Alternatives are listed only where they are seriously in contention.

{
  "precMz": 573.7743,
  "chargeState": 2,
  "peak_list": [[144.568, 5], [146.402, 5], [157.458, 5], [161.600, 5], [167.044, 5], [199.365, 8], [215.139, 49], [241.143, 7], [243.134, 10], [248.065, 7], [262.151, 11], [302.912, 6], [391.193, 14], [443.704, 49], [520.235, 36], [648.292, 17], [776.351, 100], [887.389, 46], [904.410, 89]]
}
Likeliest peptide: LEQGAQEESR
Estimated confidence: almost certain, 99%
Formula: C45H75N15O20
Theoretical neutral mass: 1145.5313 Da
Mass error: +2.4 ppm
Intensity explained: 89%
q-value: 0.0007
Protein match: Plectin (PLEC, Q15149)
Location: 1109-1118
Taxon: Homo sapiens
Measured neutral mass: 1145.534 Da
Residues the ladder does not order: L1-E2, G4-A5, S9-R10
Assigned peaks:
a2 215.139
b2 243.134
y2 262.151
y3 391.193
y8-H2O 2+ 443.704
y4 520.235
y5 648.292
y7 776.351
y8-NH3 887.389
y8 904.410

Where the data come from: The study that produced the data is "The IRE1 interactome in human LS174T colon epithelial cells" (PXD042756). Taxonomy: Homo sapiens. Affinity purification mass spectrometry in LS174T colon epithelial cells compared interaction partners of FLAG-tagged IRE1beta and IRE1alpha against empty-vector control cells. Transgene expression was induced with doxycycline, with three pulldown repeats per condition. Experimental condition: strain: LS174T; material: colon epithelial cell line. Peptides were produced with trypsin as the protease. The instrument in this experiment was Q Exactive. The peak lists were processed by MaxQuant, which moves fragments of known charge to their 1+ m/z.